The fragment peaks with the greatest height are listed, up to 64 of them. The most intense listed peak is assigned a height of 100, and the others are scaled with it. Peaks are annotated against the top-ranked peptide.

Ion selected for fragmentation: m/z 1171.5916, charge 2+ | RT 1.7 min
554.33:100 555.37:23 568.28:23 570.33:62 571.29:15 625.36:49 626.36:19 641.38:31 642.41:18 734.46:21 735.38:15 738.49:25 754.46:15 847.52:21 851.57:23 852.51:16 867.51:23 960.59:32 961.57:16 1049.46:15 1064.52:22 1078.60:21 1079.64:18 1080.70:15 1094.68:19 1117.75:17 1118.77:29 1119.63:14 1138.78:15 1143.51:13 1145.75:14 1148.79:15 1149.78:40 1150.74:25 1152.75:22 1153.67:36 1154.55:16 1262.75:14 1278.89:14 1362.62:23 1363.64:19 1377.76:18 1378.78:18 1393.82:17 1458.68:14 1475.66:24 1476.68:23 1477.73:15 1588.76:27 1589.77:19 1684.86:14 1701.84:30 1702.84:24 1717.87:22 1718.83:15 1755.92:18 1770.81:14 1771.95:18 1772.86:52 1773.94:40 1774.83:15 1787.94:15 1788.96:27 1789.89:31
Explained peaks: no assignments
Best match: no confident match
Measured neutral mass: 2341.169 Da

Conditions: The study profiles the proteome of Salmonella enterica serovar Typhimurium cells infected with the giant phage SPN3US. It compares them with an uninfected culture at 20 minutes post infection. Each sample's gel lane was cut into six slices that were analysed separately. Enzyme used for proteolysis: trypsin. The peptides were measured on LTQ Orbitrap Velos. The fragment scans are low resolution (about ±0.5 m/z).